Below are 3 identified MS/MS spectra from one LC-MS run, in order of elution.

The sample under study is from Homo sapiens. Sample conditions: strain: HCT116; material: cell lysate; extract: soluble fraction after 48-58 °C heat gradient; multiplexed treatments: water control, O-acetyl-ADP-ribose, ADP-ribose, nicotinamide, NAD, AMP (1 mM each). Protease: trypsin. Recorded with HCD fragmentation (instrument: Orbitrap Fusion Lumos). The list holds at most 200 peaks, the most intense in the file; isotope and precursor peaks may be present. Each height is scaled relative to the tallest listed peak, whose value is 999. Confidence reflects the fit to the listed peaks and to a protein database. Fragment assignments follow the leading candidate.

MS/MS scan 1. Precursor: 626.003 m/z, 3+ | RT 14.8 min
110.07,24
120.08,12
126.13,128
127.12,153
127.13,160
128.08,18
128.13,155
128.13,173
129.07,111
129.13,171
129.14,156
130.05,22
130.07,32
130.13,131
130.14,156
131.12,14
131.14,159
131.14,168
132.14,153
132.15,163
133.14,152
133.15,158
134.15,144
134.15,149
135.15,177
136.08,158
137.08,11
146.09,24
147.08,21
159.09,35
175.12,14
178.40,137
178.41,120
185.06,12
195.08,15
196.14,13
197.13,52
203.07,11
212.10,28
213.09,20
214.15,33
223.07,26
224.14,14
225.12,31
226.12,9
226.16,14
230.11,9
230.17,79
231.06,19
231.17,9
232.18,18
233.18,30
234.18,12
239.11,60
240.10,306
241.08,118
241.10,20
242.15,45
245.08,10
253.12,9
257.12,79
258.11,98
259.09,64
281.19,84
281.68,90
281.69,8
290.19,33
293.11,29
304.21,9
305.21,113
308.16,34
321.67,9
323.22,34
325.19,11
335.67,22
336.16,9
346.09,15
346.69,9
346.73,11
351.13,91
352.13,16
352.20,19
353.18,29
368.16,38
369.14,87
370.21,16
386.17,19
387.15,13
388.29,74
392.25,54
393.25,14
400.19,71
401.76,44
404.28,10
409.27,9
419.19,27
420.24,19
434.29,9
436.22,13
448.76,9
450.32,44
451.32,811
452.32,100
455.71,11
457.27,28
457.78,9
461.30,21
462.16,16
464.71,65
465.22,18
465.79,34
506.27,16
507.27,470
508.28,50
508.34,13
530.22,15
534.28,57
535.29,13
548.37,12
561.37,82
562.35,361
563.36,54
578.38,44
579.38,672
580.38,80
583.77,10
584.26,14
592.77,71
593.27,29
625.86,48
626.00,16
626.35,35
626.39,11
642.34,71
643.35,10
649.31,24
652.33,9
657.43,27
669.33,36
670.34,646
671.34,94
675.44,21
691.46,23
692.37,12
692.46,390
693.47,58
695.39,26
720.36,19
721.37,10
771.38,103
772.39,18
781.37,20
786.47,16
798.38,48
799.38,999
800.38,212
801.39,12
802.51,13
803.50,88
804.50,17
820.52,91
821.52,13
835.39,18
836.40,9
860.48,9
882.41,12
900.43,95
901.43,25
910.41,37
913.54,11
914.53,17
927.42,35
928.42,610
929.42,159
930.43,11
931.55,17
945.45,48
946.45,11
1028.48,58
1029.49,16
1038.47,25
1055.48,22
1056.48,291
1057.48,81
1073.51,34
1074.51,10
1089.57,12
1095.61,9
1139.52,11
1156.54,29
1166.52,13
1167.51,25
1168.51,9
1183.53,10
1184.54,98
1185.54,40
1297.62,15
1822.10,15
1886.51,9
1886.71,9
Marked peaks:
  451.32 y1+ +K(+304.21)
  226.16 y1++
  579.38 y2+ +Q
  290.19 y2++
  692.46 y3+ +L
  346.73 y3++
  820.52 y4+ +Q
  392.25 b1+ +(+304.21)-S
  507.27 b2+ +D
  670.34 b3+ +Y
  799.38 b4+ +E
  928.42 b5+ +E
  1056.48 b6+ +Q
  1184.54 b7+ +Q
  1297.62 b8+ +L
  434.29 y1-NH3+
  561.37 y2-H2O+
  562.35 y2-NH3+
  281.68 y2-NH3++
  675.44 y3-NH3+
  802.51 y4-H2O+
  803.50 y4-NH3+
  931.55 y5-NH3+
  652.33 b3-H2O+
  781.37 b4-H2O+
  910.41 b5-H2O+
  1038.47 b6-H2O+
  1166.52 b7-H2O+
  1167.51 b7-NH3+
  642.34 a3+
  771.38 a4+
  900.43 a5+
  1028.48 a6+
  1156.54 a7+
  626.00 precursor+++
  214.15 internal-QL-CO
  230.11 internal-EQ-CO
  240.10 internal-EQ-H2O
  241.08 internal-EE-H2O
  242.15 internal-QL
  257.12 internal-QQ
  258.11 internal-EQ
  259.09 internal-EE
  293.11 internal-YE
  368.16 internal-EQQ-H2O
  369.14 internal-EEQ-H2O
  370.21 internal-QQL
  386.17 internal-EQQ
  387.15 internal-EEQ
  136.08 Y immonium
  305.21 whole tag
  126.13 tag reporter
  127.12 tag reporter
  127.13 tag reporter
  128.13 tag reporter
  128.13 tag reporter
  129.13 tag reporter
  129.14 tag reporter
  130.13 tag reporter
  130.14 tag reporter
  131.14 tag reporter
  131.14 tag reporter
  132.14 tag reporter
  132.15 tag reporter
  133.14 tag reporter
  133.15 tag reporter
  134.15 tag reporter
  134.15 tag reporter
  135.15 tag reporter
  137.08 Y immonium isotope
  241.10 internal-EQ-H2O isotope
  452.32 y1+ isotope
  508.28 b2+ isotope
  563.36 y2-NH3+ isotope
  580.38 y2+ isotope
  643.35 a3+ isotope
  671.34 b3+ isotope
  693.47 y3+ isotope
  772.39 a4+ isotope
  800.38 b4+ isotope
  801.39 b4+ 2nd isotope
  804.50 y4-NH3+ isotope
  821.52 y4+ isotope
  901.43 a5+ isotope
  929.42 b5+ isotope
  930.43 b5+ 2nd isotope
  1029.49 a6+ isotope
  1057.48 b6+ isotope
  1168.51 b7-NH3+ isotope
  1185.54 b7+ isotope
Match: (+304.21)-SDYEEQQLQK(+304.21)
Probability: 0.99
PTMs: a TMTpro tag on the N-terminus and a TMTpro tag on K10
Molecular formula: C69[13C]14H132N16[15N]4O28
Theoretical neutral mass: 1874.9871 Da
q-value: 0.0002
Taxon: Homo sapiens

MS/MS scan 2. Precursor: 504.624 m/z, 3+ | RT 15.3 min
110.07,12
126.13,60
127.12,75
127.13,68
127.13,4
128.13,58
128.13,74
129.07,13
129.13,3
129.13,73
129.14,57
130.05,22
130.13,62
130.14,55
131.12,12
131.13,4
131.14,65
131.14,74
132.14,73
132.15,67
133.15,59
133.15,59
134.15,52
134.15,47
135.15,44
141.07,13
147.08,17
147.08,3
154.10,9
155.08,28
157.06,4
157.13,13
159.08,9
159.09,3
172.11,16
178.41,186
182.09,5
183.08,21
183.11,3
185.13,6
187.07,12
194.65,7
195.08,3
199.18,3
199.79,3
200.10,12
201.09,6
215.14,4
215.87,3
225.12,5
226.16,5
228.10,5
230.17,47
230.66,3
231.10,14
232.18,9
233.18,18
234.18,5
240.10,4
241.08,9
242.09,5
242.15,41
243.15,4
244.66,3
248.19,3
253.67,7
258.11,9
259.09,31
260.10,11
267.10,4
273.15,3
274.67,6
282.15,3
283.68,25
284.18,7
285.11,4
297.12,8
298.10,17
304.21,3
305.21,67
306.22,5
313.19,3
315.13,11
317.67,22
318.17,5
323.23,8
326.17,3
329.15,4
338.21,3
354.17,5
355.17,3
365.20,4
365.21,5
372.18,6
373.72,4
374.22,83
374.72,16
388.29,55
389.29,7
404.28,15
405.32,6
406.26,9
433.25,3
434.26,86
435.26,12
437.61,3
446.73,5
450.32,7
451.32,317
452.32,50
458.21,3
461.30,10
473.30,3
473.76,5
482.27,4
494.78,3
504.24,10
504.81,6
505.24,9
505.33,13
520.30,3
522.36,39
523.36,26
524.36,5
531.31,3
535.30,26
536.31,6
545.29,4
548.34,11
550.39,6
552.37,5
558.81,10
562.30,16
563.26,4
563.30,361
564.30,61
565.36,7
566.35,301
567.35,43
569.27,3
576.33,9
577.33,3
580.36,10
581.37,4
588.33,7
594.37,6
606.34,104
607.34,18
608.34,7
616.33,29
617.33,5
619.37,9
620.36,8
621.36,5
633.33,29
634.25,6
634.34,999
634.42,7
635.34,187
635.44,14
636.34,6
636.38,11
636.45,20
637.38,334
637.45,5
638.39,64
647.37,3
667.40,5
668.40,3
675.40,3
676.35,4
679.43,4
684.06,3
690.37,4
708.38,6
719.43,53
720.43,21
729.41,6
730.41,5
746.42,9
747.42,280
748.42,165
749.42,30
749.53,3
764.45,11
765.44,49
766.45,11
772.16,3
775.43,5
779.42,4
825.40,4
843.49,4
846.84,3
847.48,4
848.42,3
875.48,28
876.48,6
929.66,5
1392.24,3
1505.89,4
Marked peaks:
  451.32 y1+ +K(+304.21)
  226.16 y1++
  566.35 y2+ +D
  283.68 y2++
  637.38 y3+ +A
  765.44 y4+ +Q
  434.26 b1+ +(+304.21)-E
  563.30 b2+ +E
  634.34 b3+ +A
  747.42 b4+ +L
  875.48 b5+ +Q
  548.34 y2-H2O+
  274.67 y2-H2O++
  619.37 y3-H2O+
  620.36 y3-NH3+
  374.22 y4-H2O++
  545.29 b2-H2O+
  616.33 b3-H2O+
  729.41 b4-H2O+
  406.26 a1+
  535.30 a2+
  606.34 a3+
  719.43 a4+
  847.48 a5+
  157.13 internal-AL-CO
  159.08 internal-AD-CO
  172.11 internal-QA-CO
  183.08 internal-EA-H2O
  185.13 internal-AL
  187.07 internal-AD
  200.10 internal-QA
  201.09 internal-EA
  242.15 internal-LQ
  313.19 internal-ALQ
  315.13 internal-QAD
  305.21 whole tag
  126.13 tag reporter
  127.12 tag reporter
  127.13 tag reporter
  127.13 tag reporter
  128.13 tag reporter
  128.13 tag reporter
  129.13 tag reporter
  129.13 tag reporter
  129.14 tag reporter
  130.13 tag reporter
  130.14 tag reporter
  131.13 tag reporter
  131.14 tag reporter
  131.14 tag reporter
  132.14 tag reporter
  132.15 tag reporter
  133.15 tag reporter
  133.15 tag reporter
  134.15 tag reporter
  134.15 tag reporter
  135.15 tag reporter
  243.15 internal-LQ isotope
  284.18 y2++ isotope
  306.22 whole tag isotope
  374.72 y4-H2O++ isotope
  435.26 b1+ isotope
  452.32 y1+ isotope
  536.31 a2+ isotope
  564.30 b2+ isotope
  567.35 y2+ isotope
  607.34 a3+ isotope
  617.33 b3-H2O+ isotope
  621.36 y3-NH3+ isotope
  635.34 b3+ isotope
  636.34 b3+ 2nd isotope
  638.39 y3+ isotope
  720.43 a4+ isotope
  730.41 b4-H2O+ isotope
  748.42 b4+ isotope
  749.42 b4+ 2nd isotope
  766.45 y4+ isotope
  876.48 b5+ isotope
Match: (+304.21)-EEALQADK(+304.21)
Probability: 0.99
PTMs: a TMTpro tag on the N-terminus and a TMTpro tag on K8
Molecular formula: C53[13C]14H112N12[15N]4O22
Theoretical neutral mass: 1510.8488 Da
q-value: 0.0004
Taxon: Homo sapiens

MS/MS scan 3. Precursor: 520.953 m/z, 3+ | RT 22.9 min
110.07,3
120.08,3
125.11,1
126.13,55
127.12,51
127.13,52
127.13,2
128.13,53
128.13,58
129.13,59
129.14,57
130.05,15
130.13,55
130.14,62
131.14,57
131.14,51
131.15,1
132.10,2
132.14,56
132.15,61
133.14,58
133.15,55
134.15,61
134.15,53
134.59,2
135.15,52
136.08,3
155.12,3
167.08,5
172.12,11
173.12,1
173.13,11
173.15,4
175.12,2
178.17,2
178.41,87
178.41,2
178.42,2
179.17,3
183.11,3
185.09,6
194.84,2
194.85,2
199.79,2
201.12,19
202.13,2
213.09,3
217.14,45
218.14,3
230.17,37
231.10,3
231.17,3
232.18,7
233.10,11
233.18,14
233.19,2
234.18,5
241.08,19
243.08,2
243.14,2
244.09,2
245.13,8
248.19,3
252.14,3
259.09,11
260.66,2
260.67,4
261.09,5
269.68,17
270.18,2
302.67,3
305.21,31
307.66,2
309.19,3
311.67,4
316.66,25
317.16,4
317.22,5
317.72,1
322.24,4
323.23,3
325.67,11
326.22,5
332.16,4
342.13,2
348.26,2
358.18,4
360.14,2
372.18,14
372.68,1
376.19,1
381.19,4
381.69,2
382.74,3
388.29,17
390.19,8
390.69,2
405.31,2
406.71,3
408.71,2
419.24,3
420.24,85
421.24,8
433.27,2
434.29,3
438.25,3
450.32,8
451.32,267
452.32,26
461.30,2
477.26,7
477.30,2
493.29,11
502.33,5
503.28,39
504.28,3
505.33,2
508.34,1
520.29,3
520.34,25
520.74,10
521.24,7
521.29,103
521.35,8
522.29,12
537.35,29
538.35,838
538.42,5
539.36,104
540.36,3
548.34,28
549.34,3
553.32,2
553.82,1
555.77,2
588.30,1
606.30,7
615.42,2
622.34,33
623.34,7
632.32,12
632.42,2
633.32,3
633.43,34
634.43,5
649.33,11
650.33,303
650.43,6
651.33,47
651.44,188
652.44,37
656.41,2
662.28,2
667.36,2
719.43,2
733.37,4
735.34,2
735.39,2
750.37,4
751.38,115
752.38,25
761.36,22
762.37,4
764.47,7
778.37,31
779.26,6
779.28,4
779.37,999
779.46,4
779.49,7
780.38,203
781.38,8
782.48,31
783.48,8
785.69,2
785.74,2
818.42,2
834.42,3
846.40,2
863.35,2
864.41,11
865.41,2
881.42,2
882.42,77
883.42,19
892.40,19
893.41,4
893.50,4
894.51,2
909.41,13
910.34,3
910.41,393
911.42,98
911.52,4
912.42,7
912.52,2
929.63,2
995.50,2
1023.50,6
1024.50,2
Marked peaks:
  451.32 y1+ +K(+304.21)
  538.35 y2+ +S
  269.68 y2++
  651.44 y3+ +L
  326.22 y3++
  782.48 y4+ +M
  911.52 y5+ +E
  420.24 b1+ +(+304.21)-D
  650.33 b3+ +TE
  779.37 b4+ +E
  910.41 b5+ +M
  1023.50 b6+ +L
  434.29 y1-NH3+
  520.34 y2-H2O+
  260.67 y2-H2O++
  633.43 y3-H2O+
  317.22 y3-H2O++
  764.47 y4-H2O+
  382.74 y4-H2O++
  893.50 y5-H2O+
  503.28 b2-H2O+
  632.32 b3-H2O+
  761.36 b4-H2O+
  892.40 b5-H2O+
  493.29 a2+
  622.34 a3+
  751.38 a4+
  882.42 a5+
  995.50 a6+
  173.13 internal-LS-CO
  183.11 internal-LS-H2O
  201.12 internal-LS
  213.09 internal-TE-H2O
  217.14 internal-ML-CO
  231.10 internal-TE
  233.10 internal-EM-CO
  241.08 internal-EE-H2O
  243.08 internal-EM-H2O
  245.13 internal-ML
  259.09 internal-EE
  261.09 internal-EM
  332.16 internal-MLS
  342.13 internal-TEE-H2O
  360.14 internal-TEE
  305.21 whole tag
  126.13 tag reporter
  127.12 tag reporter
  127.13 tag reporter
  127.13 tag reporter
  128.13 tag reporter
  128.13 tag reporter
  129.13 tag reporter
  129.14 tag reporter
  130.13 tag reporter
  130.14 tag reporter
  131.14 tag reporter
  131.14 tag reporter
  131.15 tag reporter
  132.14 tag reporter
  132.15 tag reporter
  133.14 tag reporter
  133.15 tag reporter
  134.15 tag reporter
  134.15 tag reporter
  135.15 tag reporter
  202.13 internal-LS isotope
  218.14 internal-ML-CO isotope
  270.18 y2++ isotope
  317.72 y3-H2O++ isotope
  421.24 b1+ isotope
  452.32 y1+ isotope
  504.28 b2-H2O+ isotope
  539.36 y2+ isotope
  540.36 y2+ 2nd isotope
  623.34 a3+ isotope
  633.32 b3-H2O+ isotope
  634.43 y3-H2O+ isotope
  651.33 b3+ isotope
  652.44 y3+ isotope
  752.38 a4+ isotope
  762.37 b4-H2O+ isotope
  780.38 b4+ isotope
  781.38 b4+ 2nd isotope
  783.48 y4+ isotope
  883.42 a5+ isotope
  893.41 b5-H2O+ isotope
  894.51 y5-H2O+ isotope
  911.42 b5+ isotope
  912.42 b5+ 2nd isotope
  912.52 y5+ isotope
  1024.50 b6+ isotope
Match: (+304.21)-DTEEMLSK(+304.21)
Probability: 0.99
PTMs: a TMTpro tag on the N-terminus and a TMTpro tag on K8
Molecular formula: C54[13C]14H115N11[15N]4O23S
Theoretical neutral mass: 1559.8362 Da
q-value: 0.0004
Taxon: Homo sapiens